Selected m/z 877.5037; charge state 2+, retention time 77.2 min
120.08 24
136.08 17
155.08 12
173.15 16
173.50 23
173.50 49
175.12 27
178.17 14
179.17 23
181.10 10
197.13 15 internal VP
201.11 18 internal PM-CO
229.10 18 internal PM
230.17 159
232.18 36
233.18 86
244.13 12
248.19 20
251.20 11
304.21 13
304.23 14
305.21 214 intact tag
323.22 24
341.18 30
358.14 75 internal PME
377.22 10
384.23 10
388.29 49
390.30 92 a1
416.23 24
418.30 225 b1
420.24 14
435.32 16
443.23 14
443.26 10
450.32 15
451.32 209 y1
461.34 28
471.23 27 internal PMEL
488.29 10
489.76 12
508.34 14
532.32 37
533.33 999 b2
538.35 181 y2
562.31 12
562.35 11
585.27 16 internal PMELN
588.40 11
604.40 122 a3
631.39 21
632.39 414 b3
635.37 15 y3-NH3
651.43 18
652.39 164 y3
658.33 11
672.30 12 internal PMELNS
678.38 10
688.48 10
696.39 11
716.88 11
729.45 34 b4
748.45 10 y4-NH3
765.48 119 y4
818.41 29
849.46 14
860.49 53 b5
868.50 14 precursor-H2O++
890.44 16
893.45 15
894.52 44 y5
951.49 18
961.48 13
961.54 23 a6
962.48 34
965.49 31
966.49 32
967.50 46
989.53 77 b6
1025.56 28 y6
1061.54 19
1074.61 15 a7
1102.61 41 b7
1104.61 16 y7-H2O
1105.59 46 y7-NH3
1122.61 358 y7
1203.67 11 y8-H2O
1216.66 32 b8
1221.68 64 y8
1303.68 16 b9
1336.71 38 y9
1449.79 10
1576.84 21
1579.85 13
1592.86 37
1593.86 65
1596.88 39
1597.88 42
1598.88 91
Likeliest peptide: [TMTpro]-LDVPMELNSK[TMTpro], near certain
Formula: C65[13C]14H134N14[15N]4O23S
Monoisotopic mass: 1752.9941 Da
Error: -0.7 ppm
Explained intensity: 71%
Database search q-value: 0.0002
Source protein: Basal cell adhesion molecule (Bcam, Q9ESS6)
Residues: 186-195
Measured neutral mass: 1752.993 Da
Residues whose order the peaks leave open: none

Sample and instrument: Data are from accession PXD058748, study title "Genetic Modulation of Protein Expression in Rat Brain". The sample under study is from Rattus norvegicus. The sample: material: whole brain. Proteins were digested with trypsin. The instrument in this experiment was Orbitrap Fusion; ions were fragmented by HCD.